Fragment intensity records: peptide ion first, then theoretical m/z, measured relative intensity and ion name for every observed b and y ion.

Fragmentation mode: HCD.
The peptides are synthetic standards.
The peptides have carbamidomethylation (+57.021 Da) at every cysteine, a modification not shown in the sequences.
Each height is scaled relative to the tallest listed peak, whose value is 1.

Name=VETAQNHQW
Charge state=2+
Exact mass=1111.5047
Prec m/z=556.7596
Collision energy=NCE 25
#  m/z (Th)  Abund  ion
1  205.097  0.05  y1
2  229.118  0.60  b2
3  330.166  0.11  b3
4  333.156  0.03  y2
5  356.662  0.02  y5(2+)
6  392.180  0.02  y6(2+)
7  401.203  0.02  b4
8  442.704  0.15  y7(2+)
9  454.715  0.02  b8(2+)
10  470.215  0.07  y3
11  507.225  0.05  y8(2+)
12  529.262  0.02  b5
13  584.258  0.14  y4
14  643.305  0.01  b6
15  712.316  0.19  y5
16  780.363  0.03  b7
17  783.353  0.23  y6
18  884.401  1.00  y7
19  908.422  0.05  b8
20  1013.444  0.14  y8
//

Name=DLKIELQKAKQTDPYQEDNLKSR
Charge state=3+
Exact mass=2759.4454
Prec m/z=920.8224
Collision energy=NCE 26
#  m/z (Th)  Abund  ion
1  175.119  0.09  y1
2  262.151  0.05  y2
3  357.213  0.08  b3
4  470.297  0.20  b4
5  584.358  0.05  b10(2+)
6  599.340  0.08  b5
7  617.373  0.12  y5
8  625.312  1.00  y10(2+)
9  648.388  0.13  b11(2+)
10  682.826  0.05  y11(2+)
11  698.912  0.12  b12(2+)
12  712.424  0.06  b6
13  732.400  0.05  y6
14  756.425  0.90  b13(2+)
15  797.379  0.08  y13(2+)
16  861.426  0.16  y14(2+)
17  861.442  0.16  y7
18  886.483  0.13  b15(2+)
19  896.945  0.12  y15(2+)
20  950.512  0.05  b16(2+)
21  960.992  0.14  y16(2+)
22  968.578  0.08  b8
23  989.501  0.10  y8
24  1015.034  0.06  b17(2+)
25  1025.022  0.13  y17(2+)
26  1072.547  0.10  b18(2+)
27  1081.564  0.10  y18(2+)
28  1146.085  0.31  y19(2+)
29  1152.564  0.06  y9
30  1202.627  0.33  y20(2+)
31  1249.617  0.38  y10
32  1511.843  0.04  b13
//

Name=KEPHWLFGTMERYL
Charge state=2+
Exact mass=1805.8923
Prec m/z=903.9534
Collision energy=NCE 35
#  m/z (Th)  Abund  ion
1  451.266  0.20  y3
2  492.257  0.11  b4
3  580.309  0.06  y4
4  678.336  0.08  b5
5  711.349  0.08  y5
6  726.858  0.33  y11(2+)
7  775.385  0.49  y12(2+)
8  791.420  0.14  b6
9  812.397  0.07  y6
10  869.419  0.62  y7
11  938.488  0.06  b7
12  1016.487  0.94  y8
13  1129.571  1.00  y9
14  1315.650  0.84  y10
15  1452.709  0.07  y11
16  1549.762  0.13  y12
//

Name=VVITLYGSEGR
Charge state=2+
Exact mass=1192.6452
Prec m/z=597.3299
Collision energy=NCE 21
#  m/z (Th)  Abund  ion
1  175.119  0.01  y1
2  199.144  0.64  b2
3  232.140  0.04  y2
4  312.228  0.24  b3
5  334.654  0.01  y6(2+)
6  361.183  0.04  y3
7  391.196  0.02  y7(2+)
8  413.276  0.23  b4
9  441.719  0.02  y8(2+)
10  448.215  0.10  y4
11  498.261  0.47  y9(2+)
12  505.237  0.58  y5
13  526.360  0.25  b5
14  547.796  0.02  y10(2+)
15  668.300  1.00  y6
16  689.423  0.14  b6
17  746.445  0.03  b7
18  781.384  0.29  y7
19  833.477  0.01  b8
20  882.432  0.58  y8
21  962.519  0.01  b9
22  995.516  0.53  y9
23  1019.541  0.01  b10
24  1094.584  0.02  y10
//

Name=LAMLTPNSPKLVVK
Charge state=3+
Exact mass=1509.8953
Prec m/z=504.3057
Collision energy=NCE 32
#  m/z (Th)  Abund  ion
1  147.113  0.17  y1
2  173.128  0.01  y3(2+)
3  185.128  0.41  b2
4  246.181  0.11  y2
5  316.169  0.13  b3
6  342.244  0.01  y6(2+)
7  345.250  0.03  y3
8  385.760  0.01  y7(2+)
9  429.253  0.01  b4
10  442.782  0.05  y8(2+)
11  458.334  0.02  y4
12  491.308  1.00  y9(2+)
13  530.301  0.01  b5
14  541.832  0.56  y10(2+)
15  586.429  0.01  y5
16  598.374  0.10  y11(2+)
17  663.894  0.12  y12(2+)
18  683.481  0.10  y6
19  699.413  0.07  y13(2+)
20  770.513  0.08  y7
21  884.556  0.07  y8
22  981.609  0.41  y9
23  1053.576  0.01  b10
24  1082.657  0.07  y10
25  1195.741  0.02  y11
//

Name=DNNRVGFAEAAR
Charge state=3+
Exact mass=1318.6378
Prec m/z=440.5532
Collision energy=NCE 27
#  m/z (Th)  Abund  ion
1  159.100  0.01  y3(2+)
2  175.119  0.13  y1
3  223.622  0.01  y4(2+)
4  230.077  0.09  b2
5  246.156  0.13  y2
6  250.614  0.08  b4(2+)
7  259.140  0.09  y5(2+)
8  317.193  0.62  y3
9  328.659  0.04  b6(2+)
10  332.674  0.04  y6(2+)
11  344.120  0.01  b3
12  402.193  0.03  b7(2+)
13  437.712  0.01  b8(2+)
14  446.236  1.00  y4
15  488.770  0.12  y9(2+)
16  500.221  0.21  b4
17  502.233  0.01  b9(2+)
18  517.273  0.98  y5
19  545.791  0.75  y10(2+)
20  599.290  0.10  b5
21  602.813  0.11  y11(2+)
22  656.311  0.50  b6
23  664.341  0.19  y6
24  721.363  0.29  y7
25  803.379  0.34  b7
26  820.431  0.05  y8
27  874.417  0.11  b8
28  1003.459  0.01  b9
//

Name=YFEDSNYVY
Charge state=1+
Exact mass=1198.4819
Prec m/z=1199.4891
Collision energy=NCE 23
#  m/z (Th)  Abund  ion
1  281.150  0.01  y2
2  311.139  0.04  b2
3  440.182  0.05  b3
4  444.213  0.01  y3
5  555.209  0.14  b4
6  558.256  0.02  y4
7  642.241  0.09  b5
8  645.288  0.03  y5
9  756.284  0.27  b6
10  760.315  0.03  y6
11  889.357  0.09  y7
12  919.347  1.00  b7
13  1018.415  0.98  b8
14  1036.426  0.01  y8
//

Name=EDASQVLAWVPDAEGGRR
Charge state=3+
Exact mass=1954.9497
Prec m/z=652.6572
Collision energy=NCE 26
#  m/z (Th)  Abund  ion
1  175.119  0.01  y1
2  245.077  0.07  b2
3  316.114  0.04  b3
4  323.175  0.03  y6(2+)
5  403.146  0.02  b4
6  429.215  0.12  y8(2+)
7  445.263  0.01  y4
8  478.749  0.12  y9(2+)
9  531.205  0.02  b5
10  571.789  0.27  y10(2+)
11  607.307  0.51  y11(2+)
12  630.273  0.04  b6
13  645.343  0.04  y6
14  663.849  1.00  y12(2+)
15  713.383  0.57  y13(2+)
16  743.357  0.01  b7
17  777.413  0.23  y14(2+)
18  814.394  0.01  b8
19  820.929  0.24  y15(2+)
20  856.447  0.18  y16(2+)
21  857.422  0.06  y8
22  913.961  0.03  y17(2+)
23  1000.473  0.01  b9
//

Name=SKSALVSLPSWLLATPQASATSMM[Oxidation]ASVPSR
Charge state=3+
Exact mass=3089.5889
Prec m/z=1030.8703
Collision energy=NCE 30
#  m/z (Th)  Abund  ion
1  175.119  0.16  y1
2  359.204  1.00  y3
3  458.272  0.13  y4
4  487.287  0.08  b5
5  545.304  0.17  y5
6  586.356  0.25  b6
7  616.341  0.11  y6
8  768.861  0.87  y15(2+)
9  786.472  0.25  b8
10  819.385  0.17  y16(2+)
11  894.417  0.10  y8
12  981.449  0.23  y9
13  1153.534  0.22  y11
14  1156.636  0.12  b11
15  1240.566  0.30  y12
16  1269.720  0.11  b12
17  1311.603  0.24  y13
18  1536.714  0.67  y15
19  1554.889  0.27  b15
20  1637.762  0.11  y16
//

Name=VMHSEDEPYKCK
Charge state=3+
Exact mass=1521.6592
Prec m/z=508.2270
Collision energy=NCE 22
#  m/z (Th)  Abund  ion
1  147.113  0.01  y1
2  231.116  0.16  b2
3  307.143  0.02  y2
4  348.181  0.34  y5(2+)
5  350.142  0.01  b6(2+)
6  368.175  0.13  b3
7  412.702  0.36  y6(2+)
8  414.663  0.05  b7(2+)
9  435.238  0.02  y3
10  455.207  0.01  b4
11  463.190  0.02  b8(2+)
12  470.216  0.06  y7(2+)
13  534.737  0.03  y8(2+)
14  578.253  0.33  y9(2+)
15  584.250  0.03  b5
16  598.302  0.03  y4
17  646.782  1.00  y10(2+)
18  688.784  0.01  b11(2+)
19  695.354  0.07  y5
20  699.277  0.22  b6
21  712.303  0.12  y11(2+)
22  828.319  0.09  b7
23  939.424  0.01  y7
24  1068.467  0.01  y8
25  1088.435  0.01  b9
26  1155.499  0.01  y9
//

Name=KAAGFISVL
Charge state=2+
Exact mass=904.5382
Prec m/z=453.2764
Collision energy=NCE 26
#  m/z (Th)  Abund  ion
1  132.102  0.68  y1
2  200.139  0.01  b2
3  231.170  0.45  y2
4  271.176  0.02  b3
5  294.679  0.01  b6(2+)
6  318.202  0.07  y3
7  328.198  0.02  b4
8  338.195  0.10  b7(2+)
9  387.729  0.01  b8(2+)
10  431.286  0.03  y4
11  475.266  0.23  b5
12  588.350  0.36  b6
13  675.382  1.00  b7
14  774.451  0.82  b8
//

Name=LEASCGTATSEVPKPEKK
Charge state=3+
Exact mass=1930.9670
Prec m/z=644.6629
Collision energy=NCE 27
#  m/z (Th)  Abund  ion
1  147.113  0.09  y1
2  243.134  0.44  b2
3  275.208  0.03  y2
4  314.171  0.09  b3
5  315.203  0.02  y5(2+)
6  363.729  0.03  y6(2+)
7  401.203  0.04  b4
8  501.303  0.07  y4
9  571.824  0.04  y10(2+)
10  607.343  0.04  y11(2+)
11  657.867  0.06  y12(2+)
12  686.378  0.21  y13(2+)
13  726.451  0.18  y6
14  766.393  0.31  y14(2+)
15  809.909  0.38  y15(2+)
16  825.519  0.03  y7
17  845.427  1.00  y16(2+)
18  909.949  0.17  y17(2+)
19  1142.642  0.04  y10
//

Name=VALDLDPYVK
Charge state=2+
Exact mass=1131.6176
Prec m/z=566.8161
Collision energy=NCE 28
#  m/z (Th)  Abund  ion
1  147.113  0.07  y1
2  171.113  0.69  b2
3  246.181  0.04  y2
4  284.197  0.09  b3
5  367.708  0.01  y6(2+)
6  399.224  0.12  b4
7  409.245  0.02  y3
8  481.763  0.21  y8(2+)
9  506.297  0.57  y4
10  512.308  0.02  b5
11  517.282  0.03  y9(2+)
12  621.324  0.20  y5
13  627.335  0.04  b6
14  734.408  0.40  y6
15  849.435  0.86  y7
16  887.451  0.02  b8
17  962.519  1.00  y8
18  986.519  0.01  b9
19  1033.556  0.36  y9
//